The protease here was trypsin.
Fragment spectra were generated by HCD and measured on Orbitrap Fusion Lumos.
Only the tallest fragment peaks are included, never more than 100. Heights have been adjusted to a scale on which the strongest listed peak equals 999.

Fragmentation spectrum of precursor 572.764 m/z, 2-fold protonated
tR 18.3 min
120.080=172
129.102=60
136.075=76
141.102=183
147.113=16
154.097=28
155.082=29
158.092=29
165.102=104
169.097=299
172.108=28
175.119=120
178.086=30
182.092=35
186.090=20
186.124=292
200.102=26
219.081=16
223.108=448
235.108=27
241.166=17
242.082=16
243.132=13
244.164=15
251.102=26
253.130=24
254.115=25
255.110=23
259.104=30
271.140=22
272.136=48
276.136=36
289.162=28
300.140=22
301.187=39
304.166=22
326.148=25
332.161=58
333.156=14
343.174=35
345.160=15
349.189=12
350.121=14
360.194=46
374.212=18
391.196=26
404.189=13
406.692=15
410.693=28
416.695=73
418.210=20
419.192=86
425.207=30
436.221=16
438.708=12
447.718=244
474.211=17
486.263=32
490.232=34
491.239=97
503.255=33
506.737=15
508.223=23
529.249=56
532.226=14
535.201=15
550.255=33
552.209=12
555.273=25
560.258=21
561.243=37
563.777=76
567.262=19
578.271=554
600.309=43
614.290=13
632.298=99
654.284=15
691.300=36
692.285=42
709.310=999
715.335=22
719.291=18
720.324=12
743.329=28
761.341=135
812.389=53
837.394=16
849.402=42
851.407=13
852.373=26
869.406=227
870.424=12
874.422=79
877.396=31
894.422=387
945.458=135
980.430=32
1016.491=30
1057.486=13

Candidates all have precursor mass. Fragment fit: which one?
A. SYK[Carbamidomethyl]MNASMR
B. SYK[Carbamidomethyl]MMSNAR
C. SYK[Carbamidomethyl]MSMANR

Candidate C. A count of matched b and y ions gives 10 for A, 11 for B and 14 for C.

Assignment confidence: good
Interpreted peaks:
136.075: Y immonium
158.092: y_1-NH3
175.119: y_1
219.081: internal-MS
223.108: a_2
251.102: b_2
272.136: y_2-NH3
289.162: y_2
343.174: y_3-NH3
349.189: internal-YK[Carbamidomethyl]
350.121: internal-MSM
360.194: y_3
418.210: b_3-H2O
419.192: b_3-NH3
436.221: b_3
438.708: y_7-H2O++
447.718: y_7++
474.211: y_4-NH3
491.239: y_4
529.249: y_8++
560.258: y_5-H2O
561.243: y_5-NH3
567.262: b_4
578.271: y_5
654.284: b_5
691.300: y_6-H2O
692.285: y_6-NH3
709.310: y_6
877.396: y_7-NH3
894.422: y_7
1057.486: y_8